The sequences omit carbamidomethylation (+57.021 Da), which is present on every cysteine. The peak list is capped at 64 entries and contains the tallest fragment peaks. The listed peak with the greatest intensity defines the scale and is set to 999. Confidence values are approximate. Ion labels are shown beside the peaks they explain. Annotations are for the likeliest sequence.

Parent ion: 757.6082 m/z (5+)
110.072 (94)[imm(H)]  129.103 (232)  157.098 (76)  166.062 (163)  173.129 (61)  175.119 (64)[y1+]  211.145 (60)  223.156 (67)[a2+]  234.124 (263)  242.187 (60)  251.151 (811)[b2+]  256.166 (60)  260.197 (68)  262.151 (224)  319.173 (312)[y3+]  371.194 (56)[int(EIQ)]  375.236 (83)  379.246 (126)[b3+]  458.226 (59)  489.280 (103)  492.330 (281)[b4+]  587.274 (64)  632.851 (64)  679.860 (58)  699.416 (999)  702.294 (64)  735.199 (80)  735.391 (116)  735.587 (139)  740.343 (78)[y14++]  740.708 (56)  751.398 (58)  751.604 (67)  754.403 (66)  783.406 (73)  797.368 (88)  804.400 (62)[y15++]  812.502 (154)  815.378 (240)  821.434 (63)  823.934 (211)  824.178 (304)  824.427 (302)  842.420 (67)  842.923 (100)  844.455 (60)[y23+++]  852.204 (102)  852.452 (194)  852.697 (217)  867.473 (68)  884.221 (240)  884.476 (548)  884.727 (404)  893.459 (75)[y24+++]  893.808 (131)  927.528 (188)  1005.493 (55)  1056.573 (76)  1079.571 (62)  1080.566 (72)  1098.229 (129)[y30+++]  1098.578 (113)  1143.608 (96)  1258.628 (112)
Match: IHKLPDTTSIFALKEIQLQKEASLRSSSMPDSGR
Probability: 90%
Alternative assignments: none
Mods: none; Chemical formula: C164H275N47O53S; Precursor mass error: +1.5 ppm; Cleavages seen: 9 of 33

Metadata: Species sampled: Homo sapiens. Proteins were cut into peptides with trypsin. Peptide fragmentation: HCD.